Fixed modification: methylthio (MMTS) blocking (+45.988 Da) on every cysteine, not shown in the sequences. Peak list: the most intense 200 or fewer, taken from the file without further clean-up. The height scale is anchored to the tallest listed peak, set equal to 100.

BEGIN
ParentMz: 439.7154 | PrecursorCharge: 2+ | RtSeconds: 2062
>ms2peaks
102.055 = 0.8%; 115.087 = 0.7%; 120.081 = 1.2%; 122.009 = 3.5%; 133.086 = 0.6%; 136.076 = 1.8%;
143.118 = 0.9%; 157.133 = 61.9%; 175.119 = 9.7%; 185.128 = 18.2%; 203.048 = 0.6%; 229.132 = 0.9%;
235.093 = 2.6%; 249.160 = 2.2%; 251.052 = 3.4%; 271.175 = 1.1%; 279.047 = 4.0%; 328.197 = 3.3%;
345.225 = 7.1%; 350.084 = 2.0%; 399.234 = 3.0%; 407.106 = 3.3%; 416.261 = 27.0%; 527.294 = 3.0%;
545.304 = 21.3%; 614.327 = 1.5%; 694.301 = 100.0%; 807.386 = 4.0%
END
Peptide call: ALCEAGIR [very strong, 99%]
Chemical formula: C35H63N11O11S2
Calculated monoisotopic mass: 877.4150 Da
Error: +1.4 ppm
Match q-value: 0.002
Cleavage: one end was not made by the enzyme
Identified fragments: y6 at 694.301, a2 at 157.133, y4 at 416.261, y5 at 545.304, b2 at 185.128, y1 at 175.119, y3 at 345.225, y7 at 807.386, CE internal at 279.047, CE-CO internal at 251.052, CEAG internal at 407.106, y3-NH3 at 328.197, y5-H2O at 527.294, y4-NH3 at 399.234, CEA internal at 350.084, y2-NH3 at 271.175, imm E at 102.055

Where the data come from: Material from Arabidopsis thaliana was analysed. Recorded for this sample: extract: anti-GFP immunoprecipitation. Enzymatic digestion was performed using trypsin. The instrument in this experiment was Orbitrap Exploris 480.